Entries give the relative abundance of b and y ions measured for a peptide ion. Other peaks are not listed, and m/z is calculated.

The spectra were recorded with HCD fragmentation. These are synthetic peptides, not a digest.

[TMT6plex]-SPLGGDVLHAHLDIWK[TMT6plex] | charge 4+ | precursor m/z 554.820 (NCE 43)
```
317.20 (100) <b1>
376.28 (91) <y1>
562.36 (85) <y2>
756.41 (68) <b6>
527.34 (23) <b3>
968.56 (22) <b8>
553.31 (20) <b9^2>
790.47 (19) <y4>
855.48 (19) <b7>
675.44 (18) <y3>
588.83 (14) <b10^2>
584.36 (10) <b4>
771.42 (10) <b13^2>
641.38 (8) <b5>
903.55 (8) <y5>
414.26 (6) <b2>
657.36 (6) <b11^2>
520.81 (5) <y6^2>
1040.61 (5) <y6>
1105.62 (4) <b9>
514.61 (3) <b13^3>
624.86 (3) <y8^2>
1111.65 (3) <y7>
1176.66 (3) <b10>
681.40 (1) <y9^2>
713.90 (1) <b12^2>
845.47 (1) <y13^2>
```

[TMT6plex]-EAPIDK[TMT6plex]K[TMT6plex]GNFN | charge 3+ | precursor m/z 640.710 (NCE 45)
```
359.21 (100) <b1>
430.25 (49) <b2>
755.41 (26) <b5>
527.30 (10) <b3>
583.36 (9) <y6^2>
640.39 (6) <b4>
808.45 (6) <y5>
745.94 (4) <y9^2>
133.06 (3) <y1>
556.84 (3) <b6^2>
640.87 (2) <y7^2>
781.46 (1) <y10^2>
```

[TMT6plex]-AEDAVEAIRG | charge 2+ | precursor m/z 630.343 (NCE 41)
```
715.41 (100) <y7>
616.31 (57) <b4>
545.28 (54) <b3>
844.42 (49) <b6>
416.26 (44) <y4>
915.46 (30) <b7>
301.21 (21) <b1>
830.44 (15) <y8>
430.25 (11) <b2>
232.14 (9) <y2>
959.48 (7) <y9>
345.22 (5) <y3>
592.83 (5) <b9^2>
644.37 (5) <y6>
```

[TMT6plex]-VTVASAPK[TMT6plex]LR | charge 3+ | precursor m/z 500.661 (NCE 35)
```
586.37 (100) <y9^2>
175.12 (61) <y1>
606.89 (52) <b8^2>
329.24 (50) <b1>
430.29 (46) <b2>
663.43 (45) <b9^2>
529.35 (40) <b3>
600.39 (40) <b4>
687.42 (32) <b5>
486.31 (29) <y7^2>
971.62 (27) <y7>
450.80 (22) <y6^2>
535.85 (19) <y8^2>
371.76 (18) <y4^2>
742.51 (18) <y4>
900.58 (18) <y6>
758.46 (16) <b6>
407.28 (8) <y5^2>
```

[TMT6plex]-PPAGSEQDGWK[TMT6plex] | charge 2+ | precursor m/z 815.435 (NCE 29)
```
619.38 (100) <y3>
1011.49 (60) <b8>
376.28 (30) <y1>
495.31 (10) <b3>
768.41 (10) <b6>
1135.56 (10) <y8>
1303.65 (10) <y10>
```

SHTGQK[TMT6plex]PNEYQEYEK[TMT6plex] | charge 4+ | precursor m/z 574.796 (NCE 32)
```
505.32 (100) <y2>
604.81 (78) <b9^2>
376.28 (73) <y1>
668.38 (73) <y3>
434.75 (71) <b6^2>
814.90 (45) <b12^2>
686.35 (44) <b10^2>
797.42 (43) <y4>
225.10 (34) <b2>
750.38 (33) <b11^2>
540.29 (17) <b8^2>
403.55 (14) <b9^3>
868.48 (11) <b6>
326.15 (9) <b3>
334.69 (9) <y3^2>
543.60 (8) <b12^3>
925.48 (8) <y5>
500.59 (7) <b11^3>
511.23 (5) <b5>
457.90 (4) <b10^3>
896.43 (4) <b13^2>
253.16 (2) <y2^2>
483.27 (2) <b7^2>
714.85 (2) <y9^2>
383.17 (1) <b4>
463.25 (1) <y5^2>
```

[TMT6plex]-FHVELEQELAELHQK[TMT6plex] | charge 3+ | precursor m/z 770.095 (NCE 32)
```
621.32 (100) <b8^2>
641.39 (67) <y3>
376.28 (53) <y1>
504.33 (53) <y2>
677.86 (40) <b9^2>
321.20 (33) <y3^2>
556.80 (33) <b7^2>
777.90 (33) <b11^2>
713.38 (27) <b10^2>
954.56 (27) <y6>
492.77 (20) <b6^2>
742.41 (20) <b4>
754.48 (20) <y4>
883.52 (20) <y5>
967.00 (20) <b14^2>
984.54 (20) <b6>
371.71 (13) <b4^2>
377.74 (13) <y4^2>
428.25 (13) <b5^2>
514.30 (13) <b2>
534.32 (13) <y7^2>
855.49 (13) <b5>
1067.64 (13) <y7>
1241.64 (13) <b8>
377.24 (7) <b1>
442.26 (7) <y5^2>
477.78 (7) <y6^2>
613.37 (7) <b3>
727.40 (7) <y10^2>
834.45 (7) <b12^2>
902.98 (7) <b13^2>
966.52 (7) <y14^2>
1196.68 (7) <y8>
1554.80 (7) <b11>
1667.88 (7) <b12>
```

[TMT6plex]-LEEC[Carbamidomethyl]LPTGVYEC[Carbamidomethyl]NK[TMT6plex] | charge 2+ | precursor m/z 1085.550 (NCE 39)
```
761.37 (100) <b4>
601.34 (48) <b3>
1296.65 (48) <y9>
874.45 (44) <b5>
472.30 (37) <b2>
343.25 (35) <b1>
650.35 (33) <y3>
376.28 (32) <y1>
942.46 (29) <y5>
779.39 (17) <y4>
1098.55 (11) <y7>
490.32 (10) <y2>
1129.58 (10) <b8>
1228.64 (8) <b9>
1041.52 (6) <y6>
1199.59 (6) <y8>
1409.73 (6) <y10>
```

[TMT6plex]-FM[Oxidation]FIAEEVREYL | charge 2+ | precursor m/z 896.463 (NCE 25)
```
679.38 (100) <y5>
1113.55 (67) <b7>
830.92 (61) <b11^2>
808.42 (37) <y6>
684.86 (36) <b9^2>
749.38 (31) <b10^2>
1008.50 (27) <y8>
377.24 (26) <b1>
984.51 (25) <b6>
784.43 (22) <b4>
855.46 (20) <b5>
524.27 (13) <b2>
937.46 (11) <y7>
1121.58 (10) <y9>
1268.65 (10) <y10>
671.34 (9) <b3>
1212.62 (9) <b8>
580.31 (8) <y4>
295.17 (5) <y2>
```

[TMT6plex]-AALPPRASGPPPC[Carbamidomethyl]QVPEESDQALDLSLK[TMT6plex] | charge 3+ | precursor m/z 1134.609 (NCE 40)
```
485.33 (100) <b3>
372.24 (97) <b2>
376.28 (71) <y1>
815.44 (68) <b14^2>
689.48 (67) <y4>
301.21 (47) <b1>
576.39 (47) <y3>
751.41 (34) <b13^2>
574.34 (33) <b10^2>
804.50 (33) <y5>
489.36 (32) <y2>
917.59 (24) <y6>
864.97 (21) <b15^2>
622.87 (20) <b11^2>
1050.63 (19) <b9>
988.62 (16) <y7>
1116.68 (16) <y8>
1673.88 (11) <y13>
525.82 (10) <b9^2>
1318.74 (7) <y10>
671.40 (6) <b12^2>
1143.57 (6) <b20^2>
1501.81 (5) <b13>
1629.87 (5) <b14>
1728.94 (5) <b15>
418.27 (4) <b6^2>
582.38 (4) <b4>
835.54 (4) <b6>
993.60 (4) <b8>
1042.54 (4) <b18^2>
1231.71 (3) <y9>
1447.78 (3) <y11>
497.31 (2) <b8^2>
```

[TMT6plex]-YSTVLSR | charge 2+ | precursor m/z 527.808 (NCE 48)
```
581.31 (100) <b3>
175.12 (84) <y1>
480.27 (42) <b2>
680.38 (35) <b4>
393.23 (26) <b1>
662.38 (24) <y6>
262.15 (15) <y2>
375.24 (10) <y3>
474.30 (8) <y4>
575.35 (7) <y5>
793.47 (6) <b5>
```

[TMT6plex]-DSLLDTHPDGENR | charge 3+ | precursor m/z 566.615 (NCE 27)
```
687.31 (100) <y6>
463.21 (88) <y8^2>
506.27 (47) <b7^2>
773.42 (47) <b5>
344.16 (24) <y6^2>
874.47 (24) <b6>
289.16 (20) <y2>
705.34 (15) <b11^2>
412.69 (14) <y7^2>
475.23 (13) <y4>
545.31 (7) <b3>
612.31 (7) <b9^2>
590.25 (5) <y5>
658.40 (4) <b4>
175.12 (3) <y1>
1011.53 (3) <b7>
345.20 (2) <b1>
520.72 (2) <y9^2>
762.36 (2) <b12^2>
824.36 (2) <y7>
432.23 (1) <b2>
677.32 (1) <y12^2>
```